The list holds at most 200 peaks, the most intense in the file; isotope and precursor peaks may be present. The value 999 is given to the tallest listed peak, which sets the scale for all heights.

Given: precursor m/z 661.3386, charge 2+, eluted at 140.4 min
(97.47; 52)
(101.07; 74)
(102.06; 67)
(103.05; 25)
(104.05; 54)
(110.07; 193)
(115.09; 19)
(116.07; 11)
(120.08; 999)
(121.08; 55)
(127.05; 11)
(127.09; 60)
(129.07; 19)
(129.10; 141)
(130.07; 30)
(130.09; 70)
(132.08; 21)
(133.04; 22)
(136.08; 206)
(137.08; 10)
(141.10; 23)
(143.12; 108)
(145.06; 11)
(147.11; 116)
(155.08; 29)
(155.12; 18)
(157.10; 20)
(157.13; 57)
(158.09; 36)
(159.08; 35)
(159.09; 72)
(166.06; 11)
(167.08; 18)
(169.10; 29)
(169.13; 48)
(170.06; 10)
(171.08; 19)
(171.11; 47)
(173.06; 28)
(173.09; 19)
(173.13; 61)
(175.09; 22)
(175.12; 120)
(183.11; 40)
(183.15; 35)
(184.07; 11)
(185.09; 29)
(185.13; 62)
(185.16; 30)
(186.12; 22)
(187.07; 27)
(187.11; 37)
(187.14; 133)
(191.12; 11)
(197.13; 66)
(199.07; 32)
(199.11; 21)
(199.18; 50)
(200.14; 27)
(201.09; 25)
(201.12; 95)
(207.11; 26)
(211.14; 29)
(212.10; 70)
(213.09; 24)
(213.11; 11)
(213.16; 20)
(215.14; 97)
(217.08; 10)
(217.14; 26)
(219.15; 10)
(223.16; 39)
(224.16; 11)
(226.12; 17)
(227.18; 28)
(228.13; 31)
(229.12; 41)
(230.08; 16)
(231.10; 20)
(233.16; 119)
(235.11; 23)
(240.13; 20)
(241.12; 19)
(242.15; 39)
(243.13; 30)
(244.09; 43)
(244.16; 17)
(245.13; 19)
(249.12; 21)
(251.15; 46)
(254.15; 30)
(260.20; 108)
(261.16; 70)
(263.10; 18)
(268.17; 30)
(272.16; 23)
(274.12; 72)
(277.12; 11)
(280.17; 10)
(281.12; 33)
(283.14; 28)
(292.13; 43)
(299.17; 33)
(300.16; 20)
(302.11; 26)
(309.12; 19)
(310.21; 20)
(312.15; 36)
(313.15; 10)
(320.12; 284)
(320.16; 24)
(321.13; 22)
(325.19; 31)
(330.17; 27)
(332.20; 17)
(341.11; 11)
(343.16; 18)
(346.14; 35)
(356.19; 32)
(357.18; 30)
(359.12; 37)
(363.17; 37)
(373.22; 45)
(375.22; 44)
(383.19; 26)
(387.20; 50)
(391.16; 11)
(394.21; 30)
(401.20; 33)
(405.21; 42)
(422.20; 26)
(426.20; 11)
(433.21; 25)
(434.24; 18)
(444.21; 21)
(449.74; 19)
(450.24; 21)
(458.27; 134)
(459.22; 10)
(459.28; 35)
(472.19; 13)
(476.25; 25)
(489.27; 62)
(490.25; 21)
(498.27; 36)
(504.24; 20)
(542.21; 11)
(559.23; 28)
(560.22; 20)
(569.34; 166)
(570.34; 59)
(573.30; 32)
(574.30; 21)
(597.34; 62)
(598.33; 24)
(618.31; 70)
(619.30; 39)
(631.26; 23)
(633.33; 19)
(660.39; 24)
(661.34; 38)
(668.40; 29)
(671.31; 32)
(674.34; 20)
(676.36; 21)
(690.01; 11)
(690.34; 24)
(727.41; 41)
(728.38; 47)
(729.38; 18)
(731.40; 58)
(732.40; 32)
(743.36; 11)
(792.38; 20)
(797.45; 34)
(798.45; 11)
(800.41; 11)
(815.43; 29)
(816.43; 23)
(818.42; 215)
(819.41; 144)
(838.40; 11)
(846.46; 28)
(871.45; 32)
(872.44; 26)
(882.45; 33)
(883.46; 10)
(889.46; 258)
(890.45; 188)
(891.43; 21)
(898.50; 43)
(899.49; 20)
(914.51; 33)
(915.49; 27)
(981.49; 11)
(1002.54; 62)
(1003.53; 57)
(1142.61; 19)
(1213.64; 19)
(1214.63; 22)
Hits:
#1 GDFLASLENDIK 0.99
Chemical formula: C58H92N14O21; Calculated monoisotopic mass: 1320.6561 Da; Error: +4.9 ppm; Share of listed intensity explained: 35%; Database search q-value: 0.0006; Taxon: Mus musculus; Order taken from the database: G1-D2
Annotated peaks:
  102.06 immonium E
  120.08 immonium F
  121.08 immonium F isotope
  129.10 y1-H2O
  130.09 y1-NH3
  145.06 a2
  147.11 y1
  173.06 b2
  254.15 int. LAS-H2O
  260.20 y2
  272.16 int. LAS
  292.13 a3
  302.11 b3-H2O
  312.15 int. SLE-H2O
  320.12 b3
  321.13 b3 isotope
  330.17 int. SLE
  332.20 int. FLA
  341.11 int. END-H2O
  343.16 int. NDI
  357.18 int. LEN
  359.12 int. END
  375.22 y3
  401.20 y7-NH3^2
  405.21 a4
  433.21 b4
  476.25 a5
  489.27 y4
  504.24 b5
  618.31 y5
  661.34 p^2
  731.40 y6
  732.40 y6 isotope
  800.41 y7-H2O
  818.42 y7
  871.45 y8-H2O
  872.44 y8-NH3
  889.46 y8
  1002.54 y9

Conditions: The sample is from Mus musculus. The sample: genotype: wild type. Enzymatic digestion was performed using trypsin. The spectra come from Q Exactive Plus, and fragmentation was by HCD.